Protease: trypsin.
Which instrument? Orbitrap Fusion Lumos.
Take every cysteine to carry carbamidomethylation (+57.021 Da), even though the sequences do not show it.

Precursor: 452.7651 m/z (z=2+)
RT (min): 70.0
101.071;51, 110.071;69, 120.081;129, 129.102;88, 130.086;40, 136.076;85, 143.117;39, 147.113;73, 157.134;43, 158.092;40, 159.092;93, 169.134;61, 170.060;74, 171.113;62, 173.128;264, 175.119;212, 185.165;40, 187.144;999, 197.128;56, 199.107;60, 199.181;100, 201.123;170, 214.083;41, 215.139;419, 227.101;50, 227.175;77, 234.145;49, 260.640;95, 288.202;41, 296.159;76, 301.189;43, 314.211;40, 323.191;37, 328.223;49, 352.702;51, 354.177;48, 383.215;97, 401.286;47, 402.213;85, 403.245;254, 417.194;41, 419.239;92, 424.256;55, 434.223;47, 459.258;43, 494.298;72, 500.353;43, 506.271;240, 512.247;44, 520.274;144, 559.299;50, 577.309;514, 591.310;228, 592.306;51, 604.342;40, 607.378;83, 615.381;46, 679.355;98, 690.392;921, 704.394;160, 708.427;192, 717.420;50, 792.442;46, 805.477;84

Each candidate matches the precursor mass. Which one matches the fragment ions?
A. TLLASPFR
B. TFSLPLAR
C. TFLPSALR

A fits best. Series b and y, matched ions: 7 for A, 1 for B and 3 for C.

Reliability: 99%
Assignments: 187.14 a2 | 690.39 y6 | 577.31 y5 | 215.14 b2 | 506.27 y4 | 175.12 y1 | 120.08 imm. F | 199.18 internal-LL-CO | 419.24 y3 | 402.21 y3-NH3 | 227.18 internal-LL | 197.13 b2-H2O | 559.30 y5-H2O | 328.22 b3 | 158.09 y1-NH3
Likely co-fragmented peptide: VPTIFLSK, 2+, precursor 452.78. Ions: 147.11 y1 | 234.15 y2 | 494.30 y4 | 607.38 y5 | 708.43 y6 | 805.48 y7